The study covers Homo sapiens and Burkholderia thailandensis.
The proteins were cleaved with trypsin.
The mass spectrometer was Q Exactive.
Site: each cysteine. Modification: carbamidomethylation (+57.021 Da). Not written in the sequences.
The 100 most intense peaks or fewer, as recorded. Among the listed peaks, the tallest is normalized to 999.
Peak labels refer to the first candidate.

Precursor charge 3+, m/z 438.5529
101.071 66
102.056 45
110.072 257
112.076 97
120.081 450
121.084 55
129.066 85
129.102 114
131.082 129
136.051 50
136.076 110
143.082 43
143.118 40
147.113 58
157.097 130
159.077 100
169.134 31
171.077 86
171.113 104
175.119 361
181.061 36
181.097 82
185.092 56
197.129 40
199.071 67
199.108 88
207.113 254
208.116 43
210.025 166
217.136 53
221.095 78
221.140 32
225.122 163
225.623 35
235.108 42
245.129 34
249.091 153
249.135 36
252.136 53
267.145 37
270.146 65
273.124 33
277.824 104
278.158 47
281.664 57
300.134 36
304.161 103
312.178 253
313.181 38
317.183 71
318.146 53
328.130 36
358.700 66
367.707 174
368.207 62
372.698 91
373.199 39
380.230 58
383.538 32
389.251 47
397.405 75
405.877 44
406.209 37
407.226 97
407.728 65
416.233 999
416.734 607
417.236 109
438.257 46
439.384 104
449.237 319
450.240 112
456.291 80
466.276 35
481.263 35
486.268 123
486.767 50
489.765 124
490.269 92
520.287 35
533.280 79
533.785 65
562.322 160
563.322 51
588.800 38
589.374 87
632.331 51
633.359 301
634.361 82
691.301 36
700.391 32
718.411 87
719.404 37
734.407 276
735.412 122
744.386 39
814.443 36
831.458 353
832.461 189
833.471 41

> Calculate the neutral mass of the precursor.
1312.637 Da; that is (m/z − 1.00728) times 3.

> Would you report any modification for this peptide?
Yes: oxidation on M1.

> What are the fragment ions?
175.119 [y1 +R], 312.178 [y2 +H], 449.237 [y3 +H], 225.122 [y3²⁺], 562.322 [y4 +L], 281.664 [y4²⁺], 633.359 [y5 +A], 317.183 [y5²⁺], 734.407 [y6 +T], 367.707 [y6²⁺], 831.458 [y7 +P], 416.233 [y7²⁺], 489.765 [y8²⁺ +F], 533.280 [y9²⁺ +S], 249.091 [b2 +M[Oxidation]T], 358.700 [y6-H2O²⁺], 407.226 [y7-H2O²⁺], 185.092 [b2-CH4SO], 221.095 [a2], 171.113 [internal-PT-CO], 181.097 [internal-PT-H2O], 199.108 [internal-PT], 207.113 [internal-SF-CO], 235.108 [internal-SF], 245.129 [internal-FP], 252.136 [internal-PTA-H2O], 270.146 [internal-PTA], 520.287 [internal-PTALH], 110.072 [imm H], 120.081 [imm F], 121.084 [imm F isotope], 208.116 [internal-SF-CO isotope], 225.623 [y3²⁺ isotope], 313.181 [y2 isotope], 368.207 [y6²⁺ isotope], 407.728 [y7-H2O²⁺ isotope], 416.734 [y7²⁺ isotope], 417.236 [y7²⁺ 2nd isotope], 450.240 [y3 isotope], 490.269 [y8²⁺ isotope], 533.785 [y9²⁺ isotope], 563.322 [y4 isotope], 634.361 [y5 isotope], 735.412 [y6 isotope], 832.461 [y7 isotope], 833.471 [y7 2nd isotope]

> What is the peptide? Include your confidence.
M[Oxidation]TSFPTALHHR
Match probability: 99%
Lower-ranked matches: none

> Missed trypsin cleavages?
None.